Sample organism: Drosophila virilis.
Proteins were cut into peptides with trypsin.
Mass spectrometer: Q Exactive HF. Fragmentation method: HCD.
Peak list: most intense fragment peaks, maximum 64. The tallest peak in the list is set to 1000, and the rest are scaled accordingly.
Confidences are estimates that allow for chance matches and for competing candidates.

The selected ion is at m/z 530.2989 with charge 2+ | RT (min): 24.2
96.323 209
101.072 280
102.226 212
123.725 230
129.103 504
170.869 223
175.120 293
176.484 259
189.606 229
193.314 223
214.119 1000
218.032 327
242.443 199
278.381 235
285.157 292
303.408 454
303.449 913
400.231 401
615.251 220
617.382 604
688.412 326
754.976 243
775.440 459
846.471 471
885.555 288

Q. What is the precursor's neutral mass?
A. 1058.583 Da, obtained as 2 × (m/z − 1.00728).

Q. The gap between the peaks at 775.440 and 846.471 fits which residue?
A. The difference is 71.031, which corresponds to alanine (A), residue mass 71.037.

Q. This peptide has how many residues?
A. Length: 11 residues.

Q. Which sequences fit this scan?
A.
  VNASAAAATKR - 99%

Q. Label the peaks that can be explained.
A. 175.120 -> y1, 214.119 -> b2, 285.157 -> b3, 617.382 -> y6, 688.412 -> y7, 775.440 -> y8, 846.471 -> y9

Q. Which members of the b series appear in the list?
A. b2 and b3.